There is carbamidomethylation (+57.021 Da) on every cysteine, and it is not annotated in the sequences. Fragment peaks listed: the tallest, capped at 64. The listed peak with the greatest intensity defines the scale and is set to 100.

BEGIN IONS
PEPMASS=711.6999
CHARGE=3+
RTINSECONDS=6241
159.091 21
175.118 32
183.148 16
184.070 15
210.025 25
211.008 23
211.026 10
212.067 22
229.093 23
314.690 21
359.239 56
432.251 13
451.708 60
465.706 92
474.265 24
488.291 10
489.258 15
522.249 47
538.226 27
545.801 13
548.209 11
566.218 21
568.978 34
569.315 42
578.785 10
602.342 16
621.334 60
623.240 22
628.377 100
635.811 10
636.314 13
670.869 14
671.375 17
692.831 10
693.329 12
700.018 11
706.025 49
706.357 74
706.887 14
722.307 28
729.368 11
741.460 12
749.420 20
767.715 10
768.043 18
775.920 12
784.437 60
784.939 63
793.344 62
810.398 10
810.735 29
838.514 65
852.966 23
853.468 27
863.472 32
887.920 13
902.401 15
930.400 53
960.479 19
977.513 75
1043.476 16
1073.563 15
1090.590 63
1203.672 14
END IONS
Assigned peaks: 175.118 is y1, 229.093 is int. NN, 359.239 is y3, 465.706 is b9++, 474.265 is y4, 489.258 is y8++, 522.249 is b10++, 538.226 is a5, 545.801 is y9++, 548.209 is b5-H2O, 566.218 is b5, 578.785 is b11++, 602.342 is y10++, 621.334 is y5, 623.240 is b6, 635.811 is b12++, 636.314 is b12++ isotope, 670.869 is y11++, 671.375 is y11++ isotope, 692.831 is b13++, 693.329 is b13++ isotope, 706.025 is precursor-NH3+++, 706.357 is precursor-NH3+++ isotope, 722.307 is b7, 749.420 is y6, 775.920 is y14-NH3++, 784.437 is y14++, 784.939 is y14++ isotope, 793.344 is b8, 852.966 is y15++, 853.468 is y15++ isotope, 863.472 is y7, 887.920 is b16++, 930.400 is b9, 960.479 is y8-NH3, 977.513 is y8, 1043.476 is b10, 1073.563 is y9-NH3, 1090.590 is y9, 1203.672 is y10
Match: (-17.03)-QDTTHGVAHLLNNKFDIAR (almost certain, 99%)
PTMs: cyclisation to pyroglutamate on the N-terminus; Elemental formula: C93H145N29O29; Intensity explained: 67%; Bond coverage: 14 of 18

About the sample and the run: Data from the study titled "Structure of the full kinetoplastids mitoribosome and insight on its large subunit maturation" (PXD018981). The study's record names Leishmania tarentolae and Trypanosoma cruzi cruzi. Proteins were cut into peptides with trypsin. The peptides were measured on Q Exactive.